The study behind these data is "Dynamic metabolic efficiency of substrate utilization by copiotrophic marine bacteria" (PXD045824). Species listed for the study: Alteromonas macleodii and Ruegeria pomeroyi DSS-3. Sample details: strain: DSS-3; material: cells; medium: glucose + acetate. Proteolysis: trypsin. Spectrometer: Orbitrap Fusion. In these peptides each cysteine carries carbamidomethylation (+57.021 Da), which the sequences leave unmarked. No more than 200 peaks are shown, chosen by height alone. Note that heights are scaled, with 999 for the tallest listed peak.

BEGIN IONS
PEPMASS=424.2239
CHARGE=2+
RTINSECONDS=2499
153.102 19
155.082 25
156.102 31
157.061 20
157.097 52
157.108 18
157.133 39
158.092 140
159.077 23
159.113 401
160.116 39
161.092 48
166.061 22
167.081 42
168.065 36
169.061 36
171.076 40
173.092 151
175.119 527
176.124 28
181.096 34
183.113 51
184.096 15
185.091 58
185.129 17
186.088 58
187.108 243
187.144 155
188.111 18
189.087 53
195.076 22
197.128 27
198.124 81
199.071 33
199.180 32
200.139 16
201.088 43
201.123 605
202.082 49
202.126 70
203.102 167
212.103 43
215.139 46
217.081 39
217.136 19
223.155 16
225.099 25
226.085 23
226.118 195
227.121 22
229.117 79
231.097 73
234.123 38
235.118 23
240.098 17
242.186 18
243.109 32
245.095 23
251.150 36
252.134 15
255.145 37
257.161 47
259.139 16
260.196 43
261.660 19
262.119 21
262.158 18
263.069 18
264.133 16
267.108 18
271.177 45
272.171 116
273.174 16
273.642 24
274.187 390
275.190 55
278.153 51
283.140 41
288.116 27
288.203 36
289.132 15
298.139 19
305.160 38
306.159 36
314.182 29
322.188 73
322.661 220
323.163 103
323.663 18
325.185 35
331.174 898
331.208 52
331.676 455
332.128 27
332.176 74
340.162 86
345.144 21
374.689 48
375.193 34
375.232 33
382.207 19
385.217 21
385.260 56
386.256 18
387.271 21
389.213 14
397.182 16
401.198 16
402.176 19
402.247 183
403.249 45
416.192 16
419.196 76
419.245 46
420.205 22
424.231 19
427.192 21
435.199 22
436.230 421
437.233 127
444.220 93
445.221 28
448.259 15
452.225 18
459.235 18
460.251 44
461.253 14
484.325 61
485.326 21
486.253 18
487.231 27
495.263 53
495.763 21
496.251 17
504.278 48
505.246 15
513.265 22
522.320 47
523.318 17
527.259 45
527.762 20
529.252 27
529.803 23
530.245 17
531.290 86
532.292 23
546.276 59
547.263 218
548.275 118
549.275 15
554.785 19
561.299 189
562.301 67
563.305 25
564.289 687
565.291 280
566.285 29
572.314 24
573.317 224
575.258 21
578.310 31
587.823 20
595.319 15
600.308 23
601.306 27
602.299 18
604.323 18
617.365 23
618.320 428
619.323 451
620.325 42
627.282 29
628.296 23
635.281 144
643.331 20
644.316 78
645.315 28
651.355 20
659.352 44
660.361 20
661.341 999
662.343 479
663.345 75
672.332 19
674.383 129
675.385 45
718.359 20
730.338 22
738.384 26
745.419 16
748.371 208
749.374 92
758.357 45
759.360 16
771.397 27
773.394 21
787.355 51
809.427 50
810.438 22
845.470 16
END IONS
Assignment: VSPQNFR
Posterior probability: 99%
Modifications: none
Elemental formula: C37H58N12O11
Monoisotopic mass: 846.4348 Da
Error: -1.8 ppm
Explained intensity: 50%
Organism: Ruegeria pomeroyi
Neutral mass: 846.433 Da
Order not fixed by the main ion series: none
Annotation:
| m/z | ion |
|---|---|
| 175.119 | y1 |
| 322.188 | y2 |
| 436.230 | y3 |
| 564.289 | y4 |
| 661.341 | y5 |
| 331.174 | y5^2+ |
| 748.371 | y6 |
| 374.689 | y6^2+ |
| 187.108 | b2 |
| 157.108 | y1-H2O |
| 158.092 | y1-NH3 |
| 305.160 | y2-NH3 |
| 546.276 | y4-H2O |
| 547.263 | y4-NH3 |
| 644.316 | y5-NH3 |
| 322.661 | y5-NH3^2+ |
| 159.113 | a2 |
| 157.097 | SP-CO internal |
| 167.081 | SP-H2O internal |
| 185.091 | SP internal |
| 198.124 | PQ-CO internal |
| 226.118 | PQ internal |
| 234.123 | NF-CO internal |
| 243.109 | QN internal |
| 262.119 | NF internal |
| 340.162 | PQN internal |
| 427.192 | SPQN internal |
| 487.231 | PQNF internal |
| 160.116 | a2 M+1 |
| 176.124 | y1 M+1 |
| 188.111 | b2 M+1 |
| 227.121 | PQ internal M+1 |
| 323.163 | y5-NH3^2+ M+1 |
| 323.663 | y5-NH3^2+ M+2 |
| 331.676 | y5^2+ M+1 |
| 332.176 | y5^2+ M+2 |
| 375.193 | y6^2+ M+1 |
| 437.233 | y3 M+1 |
| 565.291 | y4 M+1 |
| 645.315 | y5-NH3 M+1 |
| 662.343 | y5 M+1 |
| 663.345 | y5 M+2 |
| 749.374 | y6 M+1 |